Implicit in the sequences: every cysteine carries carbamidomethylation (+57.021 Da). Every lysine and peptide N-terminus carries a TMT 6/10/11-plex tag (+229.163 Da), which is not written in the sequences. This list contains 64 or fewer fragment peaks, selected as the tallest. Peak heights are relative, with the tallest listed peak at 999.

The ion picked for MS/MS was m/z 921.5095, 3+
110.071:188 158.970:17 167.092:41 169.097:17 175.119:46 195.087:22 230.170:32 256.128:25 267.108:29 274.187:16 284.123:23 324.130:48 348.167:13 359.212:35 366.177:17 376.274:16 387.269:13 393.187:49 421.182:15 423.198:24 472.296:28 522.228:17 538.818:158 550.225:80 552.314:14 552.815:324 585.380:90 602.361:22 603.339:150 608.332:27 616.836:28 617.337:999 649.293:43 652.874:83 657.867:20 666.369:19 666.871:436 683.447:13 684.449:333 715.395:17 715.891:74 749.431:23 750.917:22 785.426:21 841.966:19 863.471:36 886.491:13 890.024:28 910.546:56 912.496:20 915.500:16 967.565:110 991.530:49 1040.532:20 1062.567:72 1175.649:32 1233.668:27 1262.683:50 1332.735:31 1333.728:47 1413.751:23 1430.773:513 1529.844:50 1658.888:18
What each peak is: 175.119 -> y(1) | 274.187 -> y(2) | 387.269 -> y(3) | 602.361 -> y(5) | 749.431 -> y(6) | 863.471 -> y(7) | 991.530 -> y(8) | 1062.567 -> y(9) | 1175.649 -> y(10) | 1262.683 -> y(11) | 1333.728 -> y(12) | 1430.773 -> y(13) | 715.891 -> y(13)++ | 1529.844 -> y(14) | 1658.888 -> y(15) | 359.212 -> b(1) | 472.296 -> b(2) | 585.380 -> b(3) | 684.449 -> b(4) | 910.546 -> b(6) | 967.565 -> b(7) | 552.815 -> b(8)++ | 1233.668 -> b(9) | 617.337 -> b(9)++ | 1332.735 -> b(10) | 666.871 -> b(10)++ | 715.395 -> b(11)++ | 750.917 -> b(12)++ | 886.491 -> b(15)++ | 1413.751 -> y(13)-NH3 | 608.332 -> b(9)-H2O++ | 657.867 -> b(10)-H2O++ | 785.426 -> b(13)-H2O++ | 841.966 -> b(14)-H2O++ | 915.500 -> precursor-H2O+++ | 167.092 -> int. GH-CO | 169.097 -> int. PA | 195.087 -> int. GH | 256.128 -> int. PAS | 267.108 -> int. HE | 284.123 -> int. PEG | 324.130 -> int. EGH | 348.167 -> int. HEV-H2O | 366.177 -> int. HEV | 421.182 -> int. PEGH | 423.198 -> int. GHEV | 550.225 -> int. PEGHE | 649.293 -> int. PEGHEV | 110.071 -> H immonium | 230.170 -> intact tag
Likeliest peptide: ELLVPEGHEVPASLAQNFSQIVR
How sure: very strong
Not ruled out: nothing close
PTMs: only the fixed ones; Theoretical neutral mass: 2761.4966 Da; Backbone bonds with an ion: 20 of 22; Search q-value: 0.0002; Protein: DNA mismatch repair protein MutS (mutS, A0ABX6NBZ0); Position in protein: 175-197; Order not fixed by the main ion series: P5-E6, S19-Q20

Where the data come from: The sample comes from Oceanidesulfovibrio marinus. Sample details: run type: fraction series; strain: CS1; material: cells. Peptides were generated by digestion with trypsin. Instrument = Q Exactive Plus; fragmentation = HCD.